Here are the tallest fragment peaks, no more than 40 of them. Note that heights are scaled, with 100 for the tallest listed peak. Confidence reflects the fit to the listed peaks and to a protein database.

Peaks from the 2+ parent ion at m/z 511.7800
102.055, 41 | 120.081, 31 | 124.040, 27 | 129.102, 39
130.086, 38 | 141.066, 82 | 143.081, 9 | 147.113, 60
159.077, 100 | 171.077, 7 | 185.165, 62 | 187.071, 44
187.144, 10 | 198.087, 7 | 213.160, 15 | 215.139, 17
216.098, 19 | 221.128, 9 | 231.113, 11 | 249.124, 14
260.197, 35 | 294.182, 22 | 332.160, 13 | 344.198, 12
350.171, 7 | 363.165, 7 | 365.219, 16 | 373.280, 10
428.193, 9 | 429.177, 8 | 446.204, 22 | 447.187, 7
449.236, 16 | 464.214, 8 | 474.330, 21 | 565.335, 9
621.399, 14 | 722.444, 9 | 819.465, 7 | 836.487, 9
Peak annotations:
147.113,y1
260.197,y2
373.280,y3
474.330,y4
621.399,y5
722.444,y6
836.487,y7
187.071,b2
129.102,y1-H2O
130.086,y1-NH3
819.465,y7-NH3
159.077,a2
187.144,internal-TI-CO
198.087,internal-NT-H2O
215.139,internal-TI
216.098,internal-NT
221.128,internal-TF-CO
231.113,internal-TF-H2O
249.124,internal-TF
332.160,internal-TFT-H2O
350.171,internal-TFT
363.165,internal-NTF
464.214,internal-NTFT
102.055,immonium E
120.081,immonium F
Leading candidate: GENTFTILK
Assignment confidence: high, 99%
Other candidates: -
Chemical formula: C46H75N11O15; Mass error: +1.0 ppm; Explained intensity: 64%; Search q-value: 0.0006; Peptide ends: one end was not made by the enzyme

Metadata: Sampled organism(s): Rattus norvegicus. The sample: method: nanoLC-MS/MS, data-dependent acquisition, label-free. Digested with trypsin.